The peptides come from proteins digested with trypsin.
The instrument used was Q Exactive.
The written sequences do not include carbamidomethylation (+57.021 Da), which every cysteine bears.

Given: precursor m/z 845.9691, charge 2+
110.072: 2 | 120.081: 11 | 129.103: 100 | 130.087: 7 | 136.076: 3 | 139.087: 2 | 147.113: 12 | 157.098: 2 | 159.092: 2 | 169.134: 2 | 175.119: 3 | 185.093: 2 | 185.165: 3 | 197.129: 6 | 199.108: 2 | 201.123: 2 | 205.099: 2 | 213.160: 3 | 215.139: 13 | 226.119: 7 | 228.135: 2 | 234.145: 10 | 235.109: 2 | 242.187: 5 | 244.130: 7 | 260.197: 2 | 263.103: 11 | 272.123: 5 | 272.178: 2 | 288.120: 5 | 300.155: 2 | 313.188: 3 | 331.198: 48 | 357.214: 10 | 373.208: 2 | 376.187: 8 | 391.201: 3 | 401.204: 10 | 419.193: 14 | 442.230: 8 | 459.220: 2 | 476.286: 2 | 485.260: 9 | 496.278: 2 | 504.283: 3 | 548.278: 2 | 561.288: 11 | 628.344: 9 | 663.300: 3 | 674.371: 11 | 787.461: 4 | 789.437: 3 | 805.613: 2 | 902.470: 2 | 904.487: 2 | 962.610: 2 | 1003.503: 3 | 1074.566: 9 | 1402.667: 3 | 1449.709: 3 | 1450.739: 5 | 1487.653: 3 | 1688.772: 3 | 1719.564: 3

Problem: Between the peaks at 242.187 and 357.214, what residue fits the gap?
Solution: With a residue mass of 115.027, aspartate (D) matches the gap of 115.027.

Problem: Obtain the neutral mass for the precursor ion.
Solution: M = (m/z − 1.00728) × 2 = 1689.924 Da.

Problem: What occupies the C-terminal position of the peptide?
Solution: It is lysine (K).

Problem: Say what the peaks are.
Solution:
m/z 147.113: y(1)
m/z 234.145: y(2)
m/z 331.198: y(3)
m/z 561.288: y(5)
m/z 674.371: y(6)
m/z 787.461: y(7)
m/z 1074.566: y(10)
m/z 242.187: b(2)
m/z 357.214: b(3)
m/z 504.283: b(4)
m/z 904.487: b(8)
m/z 129.103: y(1)-H2O
m/z 130.087: y(1)-NH3
m/z 313.188: y(3)-H2O
m/z 442.230: y(4)-H2O
m/z 476.286: a(4)
m/z 288.120: int TAD
m/z 300.155: int ADI
m/z 376.187: int DFI
m/z 391.201: int KDF
m/z 401.204: int ITAD
m/z 120.081: Imm-F

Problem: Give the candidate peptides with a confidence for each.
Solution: {"IKDFITADILTEPSK": "very high, 99%"}

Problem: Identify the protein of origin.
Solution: Lipoprotein (FUT82_01820, A0AAF1DBI8, Treponema phagedenis), residues 190 to 204.

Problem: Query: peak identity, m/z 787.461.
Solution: The identity of the m/z 787.461 peak is y(7): the last 7 residues (ILTEPSK), charge 1+.

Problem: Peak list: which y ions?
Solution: y1, y2, y3, y5, y6, y7 and y10.